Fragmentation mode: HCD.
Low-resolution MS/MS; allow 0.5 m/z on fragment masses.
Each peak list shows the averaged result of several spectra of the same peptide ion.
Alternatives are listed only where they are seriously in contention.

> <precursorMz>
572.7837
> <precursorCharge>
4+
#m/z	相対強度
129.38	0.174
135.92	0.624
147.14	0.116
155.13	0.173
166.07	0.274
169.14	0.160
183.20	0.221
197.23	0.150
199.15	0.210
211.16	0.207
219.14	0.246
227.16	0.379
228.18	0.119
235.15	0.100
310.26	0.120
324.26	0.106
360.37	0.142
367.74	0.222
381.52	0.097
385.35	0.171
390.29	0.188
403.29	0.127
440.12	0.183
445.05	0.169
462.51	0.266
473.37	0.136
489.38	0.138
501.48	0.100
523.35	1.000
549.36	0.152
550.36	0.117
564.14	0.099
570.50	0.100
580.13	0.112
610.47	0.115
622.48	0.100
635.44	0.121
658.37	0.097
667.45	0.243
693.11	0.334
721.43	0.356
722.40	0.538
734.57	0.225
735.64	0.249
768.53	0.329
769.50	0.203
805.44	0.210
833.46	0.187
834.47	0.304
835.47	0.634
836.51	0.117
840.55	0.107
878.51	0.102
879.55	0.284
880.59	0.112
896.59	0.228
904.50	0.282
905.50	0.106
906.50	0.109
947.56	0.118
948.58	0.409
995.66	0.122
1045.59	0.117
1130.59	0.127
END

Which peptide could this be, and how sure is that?
VM(+15.99)GTHGYAAPEYVQTGHLNVK (0.99)

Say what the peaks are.
y1 +K: 147.14
y3 +NV: 360.37
y4 +L: 473.37
y5 +H: 610.47
y6 +G: 667.45
y7 +T: 768.53
y8 +Q: 896.59
y9 +V: 995.66
y10++ +Y: 580.13
y12++ +PE: 693.11
y12+++: 462.51
b8: 833.46
b9 +A: 904.50
b10++ +P: 501.48
b11 +E: 1130.59
y8-H2O: 878.51
y8-NH3: 879.55
a2: 219.14
imm(Y): 135.92
y7 iso1: 769.50
y8-NH3 iso1: 880.59
b9 iso1: 905.50